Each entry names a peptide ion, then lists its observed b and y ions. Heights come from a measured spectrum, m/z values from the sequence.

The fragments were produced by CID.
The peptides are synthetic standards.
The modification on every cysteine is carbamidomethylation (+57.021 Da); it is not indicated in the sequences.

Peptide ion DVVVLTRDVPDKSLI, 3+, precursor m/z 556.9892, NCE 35
215.103	79	b2
245.186	6	y2
288.174	3	y5++
314.171	74	b3
332.218	2	y3
336.700	458	y6++
386.234	35	y7++
392.240	48	b7++
413.239	57	b4
449.753	124	b8++
460.313	9	y4
499.287	483	b9++
521.798	49	y9++
526.324	61	b5
547.814	52	b10++
572.322	100	y10++
575.340	21	y5
605.327	3	b11++
627.371	25	b6
628.864	149	y11++
669.375	26	b12++
672.393	999	y6
678.398	387	y12++
712.891	16	b13++
727.932	706	y13++
769.433	440	b14++
771.461	23	y7
777.467	3	y14++
783.472	47	b7
886.488	54	y8
898.499	286	b8
997.568	147	b9

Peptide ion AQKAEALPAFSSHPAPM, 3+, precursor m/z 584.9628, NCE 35
200.103	10	b2
200.121	10	b4++
247.111	175	y2
300.161	10	b6++
318.148	9	y3
320.150	2	y6++
328.198	13	b3
356.703	94	b7++
363.666	11	y7++
399.235	9	b4
405.229	69	b8++
415.201	79	y4
437.200	95	y8++
440.748	112	b9++
472.718	8	y9++
514.282	362	b10++
521.245	760	y10++
528.278	77	b5
552.260	76	y5
557.798	309	b11++
599.315	39	b6
601.314	25	b12++
613.305	12	y12++
639.292	260	y6
669.844	269	b13++
712.399	565	b7
713.345	188	y14++
718.370	31	b14++
726.324	278	y7
753.889	999	b15++
777.393	44	y15++
802.415	13	b16++
809.452	5	b8
873.392	149	y8
880.489	74	b9
944.429	31	y9
1027.557	1	b10
1041.482	107	y10
1114.589	1	b11

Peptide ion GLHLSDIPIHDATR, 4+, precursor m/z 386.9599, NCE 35
138.587	1	y2++
154.589	1	b3++
171.113	6	b2
175.119	15	y1
200.435	2	y5+++
211.132	25	b4++
231.619	5	y4++
238.129	1	y6+++
270.480	999	y7+++
276.167	12	y2
300.148	97	y5++
312.161	93	b6++
346.517	62	y9+++
347.204	20	y3
356.690	120	y6++
361.870	56	b10+++
375.528	9	y10+++
400.212	2	b11+++
405.217	55	y7++
413.223	7	y11+++
417.229	14	b8++
421.256	7	b4
423.891	1	b12+++
457.574	3	b13+++
458.909	35	y12+++
461.759	132	y8++
462.231	132	y4
496.604	10	y13+++
508.288	20	b5
519.272	72	y9++
562.788	3	y10++
599.290	69	y5
619.330	2	y11++
623.315	368	b6
635.333	1	b12++
685.857	1	b13++
712.374	3	y6
736.399	139	b7
744.402	1	y13++
809.426	1	y7
833.452	1	b8